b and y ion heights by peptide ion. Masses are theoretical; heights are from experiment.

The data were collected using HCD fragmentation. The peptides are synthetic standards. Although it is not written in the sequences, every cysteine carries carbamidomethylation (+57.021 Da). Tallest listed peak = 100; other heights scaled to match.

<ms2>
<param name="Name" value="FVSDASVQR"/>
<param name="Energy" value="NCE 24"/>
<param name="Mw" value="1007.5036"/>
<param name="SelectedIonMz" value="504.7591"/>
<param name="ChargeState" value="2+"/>
<mz_values>175.119 247.144 303.178 334.176 381.691 402.246 449.203 489.278 560.315 675.342 762.374 861.442</mz_values>
<intensity_values>1 27 2 3 1 2 1 6 9 8 100 4</intensity_values>
<label>"y1" "b2" "y2" "b3" "y7²⁺" "y3" "b4" "y4" "y5" "y6" "y7" "y8"</label>
</ms2>

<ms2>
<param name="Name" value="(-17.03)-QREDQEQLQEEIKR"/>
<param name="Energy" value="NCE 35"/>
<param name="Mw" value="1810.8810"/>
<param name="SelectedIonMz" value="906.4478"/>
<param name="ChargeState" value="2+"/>
<mz_values>175.119 268.140 303.214 397.183 416.298 449.188 512.210 545.341 640.269 674.383 769.311 802.442 915.526 1010.454 1043.584 1138.512 1172.627 1267.555 1300.686 1396.598 1415.713 1509.682 1544.755 1637.777</mz_values>
<intensity_values>94 20 11 8 27 5 100 22 7 14 19 18 20 9 24 9 13 15 43 29 6 9 6 24</intensity_values>
<label>"y1" "b2" "y2" "b3" "y3" "b7²⁺" "b4" "y4" "b5" "y5" "b6" "y6" "y7" "b8" "y8" "b9" "y9" "b10" "y10" "b11" "y11" "b12" "y12" "b13"</label>
</ms2>

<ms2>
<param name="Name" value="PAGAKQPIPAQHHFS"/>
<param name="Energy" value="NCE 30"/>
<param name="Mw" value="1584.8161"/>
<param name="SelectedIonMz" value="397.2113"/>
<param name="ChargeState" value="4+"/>
<mz_values>106.050 169.097 213.129 226.119 253.118 264.122 277.158 297.156 325.685 345.179 382.227 390.177 412.196 425.251 468.738 494.265 517.264 527.236 553.309 655.295 726.332 763.446 823.385</mz_values>
<intensity_values>15 30 4 34 19 2 12 57 16 5 14 25 100 26 6 3 8 18 13 9 14 4 79</intensity_values>
<label>"y1" "b2" "b5²⁺" "b3" "y2" "y4²⁺" "b6²⁺" "b4" "b7²⁺" "y9³⁺" "b8²⁺" "y3" "y7²⁺" "b5" "y8²⁺" "b14³⁺" "y9²⁺" "y4" "b6" "y5" "y6" "b8" "y7"</label>
</ms2>

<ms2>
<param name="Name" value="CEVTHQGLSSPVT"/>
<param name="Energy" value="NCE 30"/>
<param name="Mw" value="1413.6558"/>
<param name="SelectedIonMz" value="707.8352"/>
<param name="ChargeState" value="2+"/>
<mz_values>110.071 120.066 219.134 290.081 316.187 378.161 389.149 403.219 406.671 463.213 490.197 506.729 550.245 598.772 627.255 648.306 660.356 755.314 788.415 812.336 925.420 1012.452 1026.521 1099.484 1125.590 1295.605</mz_values>
<intensity_values>2 14 7 26 100 1 11 18 5 20 3 8 15 13 14 5 1 20 1 16 37 17 4 43 4 4</intensity_values>
<label>"immonium H" "y1" "y2" "b2" "y3" "b6²⁺" "b3" "y4" "b7²⁺" "b8²⁺" "b4" "b9²⁺" "b10²⁺" "b11²⁺" "b5" "b12²⁺" "y7" "b6" "y8" "b7" "b8" "b9" "y10" "b10" "y11" "b12"</label>
</ms2>

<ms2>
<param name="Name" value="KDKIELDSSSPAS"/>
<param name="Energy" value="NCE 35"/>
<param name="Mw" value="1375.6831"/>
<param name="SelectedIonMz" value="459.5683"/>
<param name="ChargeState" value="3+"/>
<mz_values>106.050 177.087 244.129 274.140 364.221 372.224 421.735 465.251 485.308 508.767 552.283 614.351 727.435 842.462 929.494 1016.526 1103.558</mz_values>
<intensity_values>100 8 8 20 2 5 10 12 4 7 9 5 4 4 4 2 1</intensity_values>
<label>"y1" "y2" "b2" "y3" "b6²⁺" "b3" "b7²⁺" "b8²⁺" "b4" "b9²⁺" "b10²⁺" "b5" "b6" "b7" "b8" "b9" "b10"</label>
</ms2>

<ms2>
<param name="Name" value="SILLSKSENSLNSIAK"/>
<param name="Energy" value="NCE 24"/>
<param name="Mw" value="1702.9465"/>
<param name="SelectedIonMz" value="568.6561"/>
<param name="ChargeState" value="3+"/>
<mz_values>201.123 314.207 532.309 595.822 639.338 645.393 687.367 695.880 732.425 743.909 752.422 1062.543</mz_values>
<intensity_values>20 7 2 3 21 1 2 31 1 5 100 2</intensity_values>
<label>"b2" "b3" "y5" "y11²⁺" "y12²⁺" "y6" "b13²⁺" "y13²⁺" "y7" "b14²⁺" "y14²⁺" "y10"</label>
</ms2>

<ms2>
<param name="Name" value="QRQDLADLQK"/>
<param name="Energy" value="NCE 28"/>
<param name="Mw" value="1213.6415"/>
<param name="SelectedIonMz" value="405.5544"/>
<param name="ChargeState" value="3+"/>
<mz_values>147.113 264.630 275.171 285.167 321.172 388.255 413.226 503.282 528.253 543.799 574.320 641.337 687.404 827.401</mz_values>
<intensity_values>14 25 17 6 2 26 4 41 100 2 50 20 4 5</intensity_values>
<label>"y1" "b4²⁺" "y2" "b2" "b5²⁺" "y3" "b3" "y4" "b4" "y9²⁺" "y5" "b5" "y6" "b7"</label>
</ms2>

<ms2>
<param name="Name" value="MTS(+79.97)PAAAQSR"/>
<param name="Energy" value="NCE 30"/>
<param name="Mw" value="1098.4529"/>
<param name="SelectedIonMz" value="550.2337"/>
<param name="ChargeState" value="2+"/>
<mz_values>233.095 262.151 350.690 390.210 400.094 434.190 461.247 484.714 532.284 568.184 603.321 700.374 867.372 968.420</mz_values>
<intensity_values>19 6 40 10 20 1 28 6 78 3 25 100 15 5</intensity_values>
<label>"b2" "y2" "y7²⁺" "y3" "b3" "y8²⁺" "y4" "y9²⁺" "y5" "b5" "y6" "y7" "y8" "y9"</label>
</ms2>

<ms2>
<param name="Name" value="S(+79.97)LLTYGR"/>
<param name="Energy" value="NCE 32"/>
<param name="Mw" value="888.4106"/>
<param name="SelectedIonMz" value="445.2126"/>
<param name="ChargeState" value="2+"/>
<mz_values>175.119 232.140 281.090 305.171 394.174 395.204 496.251 609.336 722.420</mz_values>
<intensity_values>6 5 4 2 2 21 100 48 6</intensity_values>
<label>"y1" "y2" "b2" "y5²⁺" "b3" "y3" "y4" "y5" "y6"</label>
</ms2>

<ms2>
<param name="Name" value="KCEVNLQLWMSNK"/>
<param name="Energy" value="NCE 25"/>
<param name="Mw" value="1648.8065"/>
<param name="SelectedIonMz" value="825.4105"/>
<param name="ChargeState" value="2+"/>
<mz_values>147.113 261.156 289.133 348.188 418.175 479.228 517.244 586.300 631.287 665.308 744.371 761.363 778.392 872.429 906.450 985.514 1019.534 1133.577 1171.593 1232.646 1302.633 1361.688 1389.665 1503.708 1521.719</mz_values>
<intensity_values>18 37 26 88 20 75 30 13 12 75 36 41 41 38 58 63 33 90 61 47 47 50 20 13 100</intensity_values>
<label>"y1" "y2" "b2" "y3" "b3" "y4" "b4" "b9²⁺" "b5" "y5" "b6" "y12²⁺" "y6" "b7" "y7" "b8" "y8" "y9" "b9" "y10" "b10" "y11" "b11" "b12" "y12"</label>
</ms2>

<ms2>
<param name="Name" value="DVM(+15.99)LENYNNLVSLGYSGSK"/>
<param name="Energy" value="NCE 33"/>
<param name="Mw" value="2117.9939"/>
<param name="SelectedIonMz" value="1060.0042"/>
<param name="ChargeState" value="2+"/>
<mz_values>147.113 215.103 234.145 291.166 362.138 378.198 475.222 541.262 598.283 604.265 711.367 718.308 798.399 881.371 897.468 1010.552 1109.457 1124.595 1222.541 1238.638 1401.701 1515.744 1644.786 1757.870</mz_values>
<intensity_values>4 16 6 16 85 36 16 15 71 12 25 4 100 11 35 16 2 14 6 24 12 13 5 2</intensity_values>
<label>"y1" "b2" "y2" "y3" "b3" "y4" "b4" "y5" "y6" "b5" "y7" "b6" "y8" "b7" "y9" "y10" "b9" "y11" "b10" "y12" "y13" "y14" "y15" "y16"</label>
</ms2>

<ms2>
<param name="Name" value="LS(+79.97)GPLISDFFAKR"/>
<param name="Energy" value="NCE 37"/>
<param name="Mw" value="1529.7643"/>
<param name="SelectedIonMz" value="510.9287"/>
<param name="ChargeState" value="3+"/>
<mz_values>175.119 261.163 281.090 303.214 334.698 374.251 392.211 435.727 492.269 521.319 548.248 548.811 597.338 668.388 783.415 870.447 983.531 1096.615</mz_values>
<intensity_values>18 3 2 5 8 18 2 10 8 23 1 3 3 38 20 100 42 14</intensity_values>
<label>"y1" "y4²⁺" "b2" "y2" "y5²⁺" "y3" "y6²⁺" "y7²⁺" "y8²⁺" "y4" "b5" "y9²⁺" "y10²⁺" "y5" "y6" "y7" "y8" "y9"</label>
</ms2>